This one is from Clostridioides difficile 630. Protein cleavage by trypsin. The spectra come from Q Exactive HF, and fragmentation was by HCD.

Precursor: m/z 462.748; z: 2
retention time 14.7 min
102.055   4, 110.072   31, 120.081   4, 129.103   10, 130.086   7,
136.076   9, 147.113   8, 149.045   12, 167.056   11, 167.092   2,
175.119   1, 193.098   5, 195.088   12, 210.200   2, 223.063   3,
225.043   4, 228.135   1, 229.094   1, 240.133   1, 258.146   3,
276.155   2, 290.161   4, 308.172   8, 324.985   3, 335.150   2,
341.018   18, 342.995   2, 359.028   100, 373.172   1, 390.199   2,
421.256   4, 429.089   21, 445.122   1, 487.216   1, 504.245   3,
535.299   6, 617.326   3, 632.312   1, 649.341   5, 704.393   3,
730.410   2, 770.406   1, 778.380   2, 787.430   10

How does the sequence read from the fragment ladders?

The neutral mass is 923.481 Da for the 2+ precursor at m/z 462.748.

Start at 19.018 (water plus a proton) and follow the y series from the C-terminus:
y1 147.113: +128.095 = K
y2 276.155: +129.042 = E
y3 390.199: +114.044 = N
y4 504.245: +114.046 = N
y5 617.326: +113.081 = L/I
y6 730.410: +113.084 = L/I
y7 787.430: +57.020 = G
From the last y ion to the intact peptide (MH+): 137.06 = H

The b ladder begins at 1.007 (a proton) and is read from the N-terminus:
b2 195.088: +194.081 = a gap consistent with G + H
b3 308.172: +113.084 = L/I
b4 421.256: +113.084 = L/I
b5 535.299: +114.043 = N
b6 649.341: +114.042 = N
b7 778.380: +129.039 = E
Last b ion to MH+ minus water: 128.10 = K

It matches HGIINNEK, which is 923.482 Da by calculation. Telling L from I takes more than these masses.

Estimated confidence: 0.98
Annotated peaks: 110.072 [imm H] | 195.088 [b2] | 787.430 [y7] | 129.103 [y1-H2O] | 147.113 [y1] | 308.172 [b3] | 130.086 [y1-NH3] | 535.299 [b5] | 649.341 [b6] | 102.055 [imm E] | 421.256 [b4] | 290.161 [b3-H2O] | 617.326 [y5] | 258.146 [y2-H2O] | 504.245 [y4] | 730.410 [y6] | 778.380 [b7] | 390.199 [y3] | 167.092 [a2] | 276.155 [y2] | 770.406 [y7-NH3] | 373.172 [y3-NH3] | 487.216 [y4-NH3] | 632.312 [b6-NH3]